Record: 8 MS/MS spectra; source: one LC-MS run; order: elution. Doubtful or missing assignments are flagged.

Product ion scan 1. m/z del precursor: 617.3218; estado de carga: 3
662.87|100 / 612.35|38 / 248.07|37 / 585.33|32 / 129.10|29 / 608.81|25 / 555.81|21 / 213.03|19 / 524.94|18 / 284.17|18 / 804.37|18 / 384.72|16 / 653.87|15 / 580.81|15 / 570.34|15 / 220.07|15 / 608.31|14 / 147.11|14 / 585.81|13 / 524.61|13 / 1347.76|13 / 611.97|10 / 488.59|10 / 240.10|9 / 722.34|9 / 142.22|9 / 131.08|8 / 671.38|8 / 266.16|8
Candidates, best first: not identified

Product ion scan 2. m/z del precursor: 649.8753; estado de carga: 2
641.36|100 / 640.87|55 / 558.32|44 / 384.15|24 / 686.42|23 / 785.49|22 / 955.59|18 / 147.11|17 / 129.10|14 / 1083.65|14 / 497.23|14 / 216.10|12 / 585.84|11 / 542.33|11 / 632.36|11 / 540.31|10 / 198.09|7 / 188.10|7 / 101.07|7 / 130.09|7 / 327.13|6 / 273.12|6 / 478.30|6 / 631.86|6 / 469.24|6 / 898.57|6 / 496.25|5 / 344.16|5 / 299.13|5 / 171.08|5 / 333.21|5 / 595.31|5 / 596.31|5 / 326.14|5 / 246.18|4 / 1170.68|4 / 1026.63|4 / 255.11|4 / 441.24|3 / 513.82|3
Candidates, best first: no reliable match

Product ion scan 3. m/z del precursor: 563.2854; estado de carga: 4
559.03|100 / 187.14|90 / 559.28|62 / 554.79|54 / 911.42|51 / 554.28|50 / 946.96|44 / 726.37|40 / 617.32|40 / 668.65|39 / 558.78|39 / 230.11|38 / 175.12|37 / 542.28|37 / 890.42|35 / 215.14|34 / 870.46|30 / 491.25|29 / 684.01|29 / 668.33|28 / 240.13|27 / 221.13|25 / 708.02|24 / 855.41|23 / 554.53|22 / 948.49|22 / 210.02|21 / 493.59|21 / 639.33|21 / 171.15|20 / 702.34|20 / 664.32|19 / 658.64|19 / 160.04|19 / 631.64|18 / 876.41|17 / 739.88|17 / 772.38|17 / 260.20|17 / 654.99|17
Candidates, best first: not identified

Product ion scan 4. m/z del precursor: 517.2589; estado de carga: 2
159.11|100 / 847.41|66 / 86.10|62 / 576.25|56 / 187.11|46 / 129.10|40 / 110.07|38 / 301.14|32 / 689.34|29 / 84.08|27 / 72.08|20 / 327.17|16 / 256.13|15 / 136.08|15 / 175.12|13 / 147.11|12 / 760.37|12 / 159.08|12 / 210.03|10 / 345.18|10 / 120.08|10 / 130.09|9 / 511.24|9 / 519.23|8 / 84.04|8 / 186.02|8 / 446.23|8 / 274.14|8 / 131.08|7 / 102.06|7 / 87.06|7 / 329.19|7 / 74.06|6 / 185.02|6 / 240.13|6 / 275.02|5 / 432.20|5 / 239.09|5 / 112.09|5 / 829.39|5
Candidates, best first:
- SVGTLC[Carbamidomethyl]PGSR	likely
Identified fragments: immonium V (72.08); immonium T (74.06); immonium L/I (86.10); immonium R-NH3 (112.09); int. GT-CO (131.08); int. GT (159.08); a2 (159.11); y1 (175.12); b2 (187.11); b4-H2O (327.17); b4 (345.18); y5 (576.25); y6 (689.34); y8-H2O (829.39); y8 (847.41)

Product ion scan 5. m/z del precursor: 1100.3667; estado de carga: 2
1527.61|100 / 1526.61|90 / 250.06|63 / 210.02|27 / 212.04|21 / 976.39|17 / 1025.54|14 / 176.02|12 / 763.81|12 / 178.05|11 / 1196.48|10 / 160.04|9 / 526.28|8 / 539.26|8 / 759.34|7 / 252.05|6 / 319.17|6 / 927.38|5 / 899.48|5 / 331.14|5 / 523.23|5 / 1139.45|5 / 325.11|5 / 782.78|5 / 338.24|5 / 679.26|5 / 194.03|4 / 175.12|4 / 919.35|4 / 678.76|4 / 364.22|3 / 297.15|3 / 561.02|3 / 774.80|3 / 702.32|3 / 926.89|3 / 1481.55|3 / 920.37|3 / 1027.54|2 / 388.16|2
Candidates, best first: no peptide assigned

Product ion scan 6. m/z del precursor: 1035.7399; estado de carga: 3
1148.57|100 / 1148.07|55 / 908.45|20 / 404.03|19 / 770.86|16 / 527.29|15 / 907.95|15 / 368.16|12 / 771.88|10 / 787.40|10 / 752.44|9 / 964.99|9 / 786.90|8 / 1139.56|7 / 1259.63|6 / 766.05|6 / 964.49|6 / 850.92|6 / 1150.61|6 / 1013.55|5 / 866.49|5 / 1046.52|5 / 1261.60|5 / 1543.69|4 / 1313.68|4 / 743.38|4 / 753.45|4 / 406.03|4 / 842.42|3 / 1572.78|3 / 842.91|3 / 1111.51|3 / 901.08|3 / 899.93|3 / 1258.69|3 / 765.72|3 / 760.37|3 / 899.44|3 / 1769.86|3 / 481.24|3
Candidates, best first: no reliable match

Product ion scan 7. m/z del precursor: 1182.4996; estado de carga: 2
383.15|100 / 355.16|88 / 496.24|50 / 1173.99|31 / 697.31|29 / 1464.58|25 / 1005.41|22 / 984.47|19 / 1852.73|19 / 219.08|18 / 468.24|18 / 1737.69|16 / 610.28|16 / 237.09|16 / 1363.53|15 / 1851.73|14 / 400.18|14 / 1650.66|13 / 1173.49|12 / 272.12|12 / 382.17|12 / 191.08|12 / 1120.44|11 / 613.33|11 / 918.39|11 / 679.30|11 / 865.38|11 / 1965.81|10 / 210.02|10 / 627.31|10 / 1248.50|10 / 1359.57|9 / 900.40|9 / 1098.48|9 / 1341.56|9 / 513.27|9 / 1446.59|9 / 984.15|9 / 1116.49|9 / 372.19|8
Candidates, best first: no confident match

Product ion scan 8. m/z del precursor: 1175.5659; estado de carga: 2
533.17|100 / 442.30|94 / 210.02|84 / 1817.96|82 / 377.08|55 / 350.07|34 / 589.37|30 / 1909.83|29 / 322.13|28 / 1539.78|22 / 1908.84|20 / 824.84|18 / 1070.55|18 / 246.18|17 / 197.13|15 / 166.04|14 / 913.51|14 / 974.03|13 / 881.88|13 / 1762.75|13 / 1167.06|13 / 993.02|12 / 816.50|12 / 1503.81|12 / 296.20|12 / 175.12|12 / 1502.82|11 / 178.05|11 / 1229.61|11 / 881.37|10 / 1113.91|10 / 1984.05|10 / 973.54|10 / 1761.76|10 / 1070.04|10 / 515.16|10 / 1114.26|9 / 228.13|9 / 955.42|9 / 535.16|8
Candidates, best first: unknown

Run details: Organisms in this study: Homo sapiens and Mus musculus. The peptides result from digestion with trypsin. Note that the instrument was Q Exactive.